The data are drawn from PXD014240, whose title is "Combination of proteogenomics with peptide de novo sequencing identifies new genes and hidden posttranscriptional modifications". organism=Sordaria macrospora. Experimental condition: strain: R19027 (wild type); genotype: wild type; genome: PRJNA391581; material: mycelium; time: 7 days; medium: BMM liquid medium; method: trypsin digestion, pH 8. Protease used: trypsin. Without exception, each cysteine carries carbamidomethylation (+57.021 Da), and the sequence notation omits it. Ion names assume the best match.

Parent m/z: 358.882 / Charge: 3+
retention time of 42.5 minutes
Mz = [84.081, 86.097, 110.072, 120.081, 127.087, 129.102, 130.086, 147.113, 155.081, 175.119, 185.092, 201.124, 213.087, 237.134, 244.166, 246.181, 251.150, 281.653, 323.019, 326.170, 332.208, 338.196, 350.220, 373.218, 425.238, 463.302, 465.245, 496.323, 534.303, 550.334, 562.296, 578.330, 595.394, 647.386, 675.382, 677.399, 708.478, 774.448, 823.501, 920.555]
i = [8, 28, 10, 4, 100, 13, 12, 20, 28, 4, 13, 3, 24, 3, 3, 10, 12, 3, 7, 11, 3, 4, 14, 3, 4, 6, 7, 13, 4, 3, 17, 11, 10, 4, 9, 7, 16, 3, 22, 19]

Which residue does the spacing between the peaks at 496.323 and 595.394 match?
Observed difference: 99.071. Matching residue: valine (V). Residue mass: 99.068.

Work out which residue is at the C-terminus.
The residue is lysine (K).

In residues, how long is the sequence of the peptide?
The peptide is 10 residues long.

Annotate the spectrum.
- imm. K-NH3, 84.081
- imm. L/I, 86.097
- imm. H, 110.072
- a2, 127.087
- y1-H2O, 129.102
- y1-NH3, 130.086
- y1, 147.113
- b2, 155.081
- internal PD-CO, 185.092
- internal PD, 213.087
- internal VH, 237.134
- y2, 246.181
- internal HL, 251.150
- internal PDL, 326.170
- internal LVH, 350.220
- internal PDLV, 425.238
- internal LVHL, 463.302
- internal DLVH, 465.245
- y4, 496.323
- internal PDLVH, 562.296
- y5, 595.394
- internal PDLVHL, 675.382
- y6, 708.478
- y7, 823.501
- y8, 920.555

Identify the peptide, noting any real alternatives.
GPPDLVHLVK (confidence 0.99)

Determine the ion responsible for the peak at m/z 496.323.
Ion: y4. m/z: 496.323. Corresponds to the last 4 residues (HLVK), charge 1+.

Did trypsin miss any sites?
Zero.